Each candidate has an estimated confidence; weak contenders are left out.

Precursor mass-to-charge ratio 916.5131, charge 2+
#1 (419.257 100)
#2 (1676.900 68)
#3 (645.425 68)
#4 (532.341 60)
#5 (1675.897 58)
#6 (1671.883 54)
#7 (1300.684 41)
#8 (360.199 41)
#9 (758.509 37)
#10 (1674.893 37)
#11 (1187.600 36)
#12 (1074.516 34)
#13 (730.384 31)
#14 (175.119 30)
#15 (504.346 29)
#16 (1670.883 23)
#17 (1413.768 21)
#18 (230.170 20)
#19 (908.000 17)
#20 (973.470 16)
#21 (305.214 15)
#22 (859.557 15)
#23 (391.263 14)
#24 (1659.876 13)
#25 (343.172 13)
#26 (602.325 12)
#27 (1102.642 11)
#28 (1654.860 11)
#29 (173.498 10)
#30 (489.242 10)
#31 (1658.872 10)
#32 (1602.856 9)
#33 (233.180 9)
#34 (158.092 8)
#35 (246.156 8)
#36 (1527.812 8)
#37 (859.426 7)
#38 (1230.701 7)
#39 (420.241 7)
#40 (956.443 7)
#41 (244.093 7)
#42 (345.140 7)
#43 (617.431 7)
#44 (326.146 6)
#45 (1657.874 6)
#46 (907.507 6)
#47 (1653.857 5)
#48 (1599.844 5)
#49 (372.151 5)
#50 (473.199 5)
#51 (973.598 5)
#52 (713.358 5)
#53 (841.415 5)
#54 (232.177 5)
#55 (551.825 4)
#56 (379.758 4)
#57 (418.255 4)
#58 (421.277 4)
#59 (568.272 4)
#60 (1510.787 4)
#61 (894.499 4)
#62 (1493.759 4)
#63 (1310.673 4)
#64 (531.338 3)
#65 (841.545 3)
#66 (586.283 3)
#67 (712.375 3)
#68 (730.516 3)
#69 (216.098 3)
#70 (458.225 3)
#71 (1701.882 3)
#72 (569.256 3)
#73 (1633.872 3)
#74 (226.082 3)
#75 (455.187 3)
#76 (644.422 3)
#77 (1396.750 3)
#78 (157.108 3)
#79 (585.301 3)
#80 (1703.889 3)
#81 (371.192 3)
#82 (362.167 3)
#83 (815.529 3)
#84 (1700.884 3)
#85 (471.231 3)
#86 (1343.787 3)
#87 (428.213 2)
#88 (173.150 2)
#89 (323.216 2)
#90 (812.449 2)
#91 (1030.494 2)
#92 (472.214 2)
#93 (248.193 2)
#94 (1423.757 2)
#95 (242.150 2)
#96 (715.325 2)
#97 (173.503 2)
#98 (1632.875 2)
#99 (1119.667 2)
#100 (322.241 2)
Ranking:
#1 (+304.21)-NILLTNEQLENAR (confidence 0.99)
PTMs: a TMTpro tag on the N-terminus
Explained intensity: 63%
Organism: Rattus norvegicus
Ions assigned: 157.108 y1-H2O; 158.092 y1-NH3; 175.119 y1; 216.098 internal TN; 226.082 internal NE-H2O; 242.150 internal QL; 244.093 internal NE; 246.156 y2; 305.214 whole tag; 343.172 y3-NH3; 345.140 internal TNE; 360.199 y3; 371.192 internal EQL; 372.151 internal NEQ; 391.263 a1; 419.257 b1; 428.213 internal LENA; 458.225 internal LTNE; 471.231 y4-H2O; 472.214 y4-NH3; 473.199 internal TNEQ; 489.242 y4; 504.346 a2; 532.341 b2; 585.301 y5-NH3; 602.325 y5; 617.431 a3; 645.425 b3; 712.375 y6-H2O; 713.358 y6-NH3; 730.384 y6; 730.516 a4; 758.509 b4; 841.415 y7-H2O; 841.545 b5-H2O; 859.426 y7; 859.557 b5; 907.507 p-H2O++; 908.000 p-NH3++; 956.443 y8-NH3; 973.470 y8; 973.598 b6; 1074.516 y9; 1102.642 b7; 1187.600 y10; 1230.701 b8; 1300.684 y11; 1343.787 b9; 1396.750 y12-NH3; 1413.768 y12

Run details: Organism of origin: Rattus norvegicus. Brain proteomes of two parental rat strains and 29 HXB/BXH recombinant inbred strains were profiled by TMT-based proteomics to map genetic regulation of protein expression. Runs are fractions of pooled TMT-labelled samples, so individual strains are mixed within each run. Conditions of this sample: material: whole brain. The protein sample was treated with trypsin for digestion. Fragment spectra were generated by HCD and measured on Orbitrap Fusion.